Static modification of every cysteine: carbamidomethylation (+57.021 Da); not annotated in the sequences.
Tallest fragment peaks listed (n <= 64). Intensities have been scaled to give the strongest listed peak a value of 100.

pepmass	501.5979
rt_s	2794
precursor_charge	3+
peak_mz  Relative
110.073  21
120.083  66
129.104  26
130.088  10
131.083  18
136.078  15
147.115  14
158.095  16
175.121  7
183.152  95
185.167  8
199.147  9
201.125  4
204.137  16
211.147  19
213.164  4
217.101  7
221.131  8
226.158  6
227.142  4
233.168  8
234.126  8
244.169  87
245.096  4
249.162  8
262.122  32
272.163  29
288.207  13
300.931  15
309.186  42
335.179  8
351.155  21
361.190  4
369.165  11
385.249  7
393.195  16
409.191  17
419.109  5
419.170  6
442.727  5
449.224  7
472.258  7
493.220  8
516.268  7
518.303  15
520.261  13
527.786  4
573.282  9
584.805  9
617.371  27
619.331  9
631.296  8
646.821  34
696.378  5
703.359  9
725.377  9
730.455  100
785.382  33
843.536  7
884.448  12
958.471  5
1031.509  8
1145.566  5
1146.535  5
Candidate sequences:
1) PIFNFVHQANMGK	0.99
Modified residues: none
Matched intensity: 49%
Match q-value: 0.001
Protein match: HAD family hydrolase (RAK27_16435, A0AAW9K8W1)
Location: 115-127
Organism: Carnobacterium maltaromaticum
Neutral mass: 1501.772 Da
Residues whose order the peaks leave open: H7-Q8
Peak annotations: y1+ 147.115, y2+ 204.137, y3+ 335.179, y4+ 449.224, y5+ 520.261, y7+ 785.382, y7++ 393.195, y8+ 884.448, y8++ 442.727, y9+ 1031.509, y9++ 516.268, y10+ 1145.566, y10++ 573.282, y11++ 646.821, y12++ 703.359, b2+ 211.147, b4+ 472.258, b5+ 619.331, b9++ 527.786, b10++ 584.805, y1-H2O+ 129.104, y1-NH3+ 130.088, y6-NH3+ 631.296, a2+ 183.152, internal FN-CO 234.126, internal FN 262.122, internal NFV 361.190, internal FNF 409.191, imm H 110.073, imm F 120.083

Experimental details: Cleavage enzyme: trypsin. The measurements used Q Exactive HF-X as the mass spectrometer and HCD for fragmentation.